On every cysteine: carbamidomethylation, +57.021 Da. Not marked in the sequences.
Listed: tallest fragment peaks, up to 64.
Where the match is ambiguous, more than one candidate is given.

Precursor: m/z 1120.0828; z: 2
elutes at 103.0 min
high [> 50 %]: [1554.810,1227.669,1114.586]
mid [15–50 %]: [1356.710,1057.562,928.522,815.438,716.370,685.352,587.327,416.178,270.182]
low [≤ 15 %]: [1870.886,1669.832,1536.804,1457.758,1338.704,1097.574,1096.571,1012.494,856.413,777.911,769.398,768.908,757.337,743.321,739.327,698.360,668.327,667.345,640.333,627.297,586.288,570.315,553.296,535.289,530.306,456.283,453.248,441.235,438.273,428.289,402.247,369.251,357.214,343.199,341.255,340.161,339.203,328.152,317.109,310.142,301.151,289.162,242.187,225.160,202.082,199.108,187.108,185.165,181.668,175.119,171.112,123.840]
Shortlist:
#1 VGIVSNDPTELGEIVEGQLNR	0.99
Share of listed intensity explained: 90%
Backbone bonds with an ion: 18 of 20
Source protein: Molybdopterin molybdenumtransferase 1 (moeA1, P9WJQ7)
Taxon: Mycobacterium tuberculosis
Observed mass: 2238.151 Da
Peaks accounted for: 171.112 = internal GI | 175.119 = y1 | 187.108 = internal VS | 199.108 = internal PT | 202.082 = internal SN | 242.187 = a3 | 270.182 = b3 | 289.162 = y2 | 301.151 = internal VSN | 310.142 = internal PTE-H2O | 317.109 = internal SND | 328.152 = internal PTE | 341.255 = a4 | 357.214 = internal GIVS | 369.251 = b4 | 402.247 = y3 | 416.178 = internal VSND | 428.289 = a5 | 438.273 = b5-H2O | 441.235 = internal PTEL | 456.283 = b5 | 530.306 = y4 | 553.296 = b6-NH3 | 587.327 = y5 | 627.297 = internal PTELGE | 667.345 = b7-H2O | 668.327 = b7-NH3 | 685.352 = b7 | 698.360 = y6-H2O | 716.370 = y6 | 768.908 = y14-H2O++ | 769.398 = y14-NH3++ | 777.911 = y14++ | 815.438 = y7 | 928.522 = y8 | 1012.494 = b10 | 1057.562 = y9 | 1096.571 = y10-H2O | 1097.574 = y10-H2O iso1 | 1114.586 = y10 | 1227.669 = y11 | 1338.704 = y12-H2O | 1356.710 = y12 | 1457.758 = y13 | 1536.804 = y14-H2O | 1554.810 = y14 | 1669.832 = y15

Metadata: Sampled organism(s): Mycobacterium tuberculosis H37Rv. Digestion protease: trypsin. Mass spectrometer: Orbitrap Eclipse.